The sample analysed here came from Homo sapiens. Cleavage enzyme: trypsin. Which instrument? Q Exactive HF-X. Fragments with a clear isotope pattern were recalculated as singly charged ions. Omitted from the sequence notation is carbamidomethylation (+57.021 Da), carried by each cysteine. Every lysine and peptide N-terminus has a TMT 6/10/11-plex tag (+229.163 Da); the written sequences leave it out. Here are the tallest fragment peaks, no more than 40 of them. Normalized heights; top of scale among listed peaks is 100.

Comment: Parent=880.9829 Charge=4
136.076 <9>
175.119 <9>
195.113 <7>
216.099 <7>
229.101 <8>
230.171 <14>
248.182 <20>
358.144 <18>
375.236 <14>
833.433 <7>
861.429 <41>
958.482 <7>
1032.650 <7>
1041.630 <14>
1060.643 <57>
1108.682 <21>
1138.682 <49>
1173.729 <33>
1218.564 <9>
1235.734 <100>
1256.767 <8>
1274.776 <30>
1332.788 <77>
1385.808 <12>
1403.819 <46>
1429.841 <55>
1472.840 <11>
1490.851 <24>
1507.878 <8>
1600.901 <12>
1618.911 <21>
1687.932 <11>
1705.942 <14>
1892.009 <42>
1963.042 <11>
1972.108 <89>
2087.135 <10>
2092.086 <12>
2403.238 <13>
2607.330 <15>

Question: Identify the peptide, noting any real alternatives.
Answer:
#1 SKGSLEITESQSADAEPPPPPKPDLSR 99%

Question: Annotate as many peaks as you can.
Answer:
175.119	y1
375.236	y3
1041.630	y7
1138.682	y8
1235.734	y9
1332.788	y10
1429.841	y11
1060.643	b6
1173.729	b7
1274.776	b8
1403.819	b9
1490.851	b10
1618.911	b11
1705.942	b12
1892.009	b14
1963.042	b15
2092.086	b16
1256.767	b8-H2O
1385.808	b9-H2O
1472.840	b10-H2O
1600.901	b11-H2O
1687.932	b12-H2O
1032.650	a6
195.113	int. PP
216.099	int. SQ
230.171	whole tag